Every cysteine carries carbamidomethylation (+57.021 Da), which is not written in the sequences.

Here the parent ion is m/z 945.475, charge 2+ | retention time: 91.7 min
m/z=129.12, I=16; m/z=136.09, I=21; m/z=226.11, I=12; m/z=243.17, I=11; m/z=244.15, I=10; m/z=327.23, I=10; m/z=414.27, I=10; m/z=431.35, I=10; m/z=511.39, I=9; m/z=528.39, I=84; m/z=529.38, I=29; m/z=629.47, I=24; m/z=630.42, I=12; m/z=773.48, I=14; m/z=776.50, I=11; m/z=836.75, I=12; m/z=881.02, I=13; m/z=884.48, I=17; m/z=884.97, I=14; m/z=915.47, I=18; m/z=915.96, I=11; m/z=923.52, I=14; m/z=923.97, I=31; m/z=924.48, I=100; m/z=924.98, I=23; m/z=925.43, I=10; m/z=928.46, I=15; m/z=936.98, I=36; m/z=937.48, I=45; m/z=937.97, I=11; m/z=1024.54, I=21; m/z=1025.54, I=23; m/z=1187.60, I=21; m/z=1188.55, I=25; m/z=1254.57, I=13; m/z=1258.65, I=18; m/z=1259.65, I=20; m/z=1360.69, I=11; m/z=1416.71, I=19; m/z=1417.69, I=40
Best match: [+43.0058]-STNKGTAYTFFTPGNLK
Est. probability: 0.45
Other contenders: STNK[+43.0058]GTAYTFFTPGNLK (prob. 0.35)
Localization is not certain.
Explained peaks under the best match:
| m/z | ion |
|---|---|
| 431.35 | y4 |
| 528.39 | y5 |
| 629.47 | y6 |
| 776.50 | y7 |
| 923.52 | y8 |
| 1024.54 | y9 |
| 1187.60 | y10 |
| 1258.65 | y11 |
| 1416.71 | y13 |
| 129.12 | y1-H2O |
| 243.17 | y2-NH3 |
| 414.27 | y4-NH3 |
| 511.39 | y5-NH3 |
| 136.09 | immonium Y |
| 529.38 | y5 isotope |
| 630.42 | y6 isotope |

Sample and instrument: Sample species: Homo sapiens. Enzymatic digestion was performed using trypsin. The instrument was Orbitrap Fusion Lumos, and the fragmentation method was HCD. Fragment tolerance: 0.5 m/z.